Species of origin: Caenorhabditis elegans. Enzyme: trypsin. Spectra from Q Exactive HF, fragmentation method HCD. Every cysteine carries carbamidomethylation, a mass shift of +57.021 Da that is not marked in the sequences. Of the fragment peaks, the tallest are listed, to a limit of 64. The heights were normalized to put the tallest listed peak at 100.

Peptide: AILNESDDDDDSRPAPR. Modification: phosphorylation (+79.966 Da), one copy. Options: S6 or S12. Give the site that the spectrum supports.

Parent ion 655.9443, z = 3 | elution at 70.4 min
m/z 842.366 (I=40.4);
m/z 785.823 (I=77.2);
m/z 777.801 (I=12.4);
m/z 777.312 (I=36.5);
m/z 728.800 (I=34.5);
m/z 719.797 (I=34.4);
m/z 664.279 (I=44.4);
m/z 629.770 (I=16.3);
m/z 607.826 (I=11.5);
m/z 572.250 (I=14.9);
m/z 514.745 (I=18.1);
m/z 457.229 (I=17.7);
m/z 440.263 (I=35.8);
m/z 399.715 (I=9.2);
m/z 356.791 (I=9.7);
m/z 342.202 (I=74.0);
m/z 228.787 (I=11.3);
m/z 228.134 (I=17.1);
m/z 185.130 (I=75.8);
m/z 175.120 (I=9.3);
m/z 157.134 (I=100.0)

A modification at S6 accounts for y_6^2+ at 342.202, y_8^2+ at 457.229 and y_9^2+ at 514.745, whereas one at S12 does not. Position of the modification: S6. Written out: AILNES(ph)DDDDDSRPAPR.

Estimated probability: 99%
Peak labels: a_2 157.134; y_14-H3PO4^2+ 785.823; b_2 185.130; y_6^2+ 342.202; y_12-H3PO4^2+ 664.279; y_15-H3PO4^2+ 842.366; y_4 440.263; y_13-H3PO4^2+ 728.800; y_9^2+ 514.745; y_8^2+ 457.229; internal-LN 228.134; y_11^2+ 629.770; y_10^2+ 572.250; y_13^2+ 777.801; y_1 175.120; y_7^2+ 399.715